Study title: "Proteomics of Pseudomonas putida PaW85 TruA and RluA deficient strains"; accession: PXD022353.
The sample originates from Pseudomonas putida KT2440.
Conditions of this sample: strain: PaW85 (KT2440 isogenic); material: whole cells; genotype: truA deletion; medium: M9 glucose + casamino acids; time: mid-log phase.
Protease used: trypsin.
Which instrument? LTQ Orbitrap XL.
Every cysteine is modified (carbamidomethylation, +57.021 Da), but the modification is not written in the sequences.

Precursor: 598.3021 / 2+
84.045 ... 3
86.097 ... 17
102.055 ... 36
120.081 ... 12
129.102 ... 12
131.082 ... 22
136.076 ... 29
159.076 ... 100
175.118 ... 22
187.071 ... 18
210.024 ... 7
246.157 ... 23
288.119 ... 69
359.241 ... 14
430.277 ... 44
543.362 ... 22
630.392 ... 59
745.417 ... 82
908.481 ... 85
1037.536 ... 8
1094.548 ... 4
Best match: TGEYDSLAIAR (prob. 99%)
Modified residues: none
Molecular formula: C51H82N14O19
Calculated monoisotopic mass: 1194.5881 Da
Error: +1.3 ppm
Intensity explained: 95%
Bond coverage: 10 of 10
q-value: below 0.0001
Protein: Chemotaxis protein methyltransferase Cher2 (cheR2, Q88ER1)
Residues the ladder does not order: none
Ions assigned:
84.045 ... 3 immonium E-H2O
86.097 ... 17 immonium L/I
102.055 ... 36 immonium E
120.081 ... 12 ?
129.102 ... 12 ?
131.082 ... 22 a2+
136.076 ... 29 immonium Y
159.076 ... 100 b2+
175.118 ... 22 y1+
187.071 ... 18 internal GE
210.024 ... 7 ?
246.157 ... 23 y2+
288.119 ... 69 b3+
359.241 ... 14 y3+
430.277 ... 44 y4+
543.362 ... 22 y5+
630.392 ... 59 y6+
745.417 ... 82 y7+
908.481 ... 85 y8+
1037.536 ... 8 y9+
1094.548 ... 4 y10+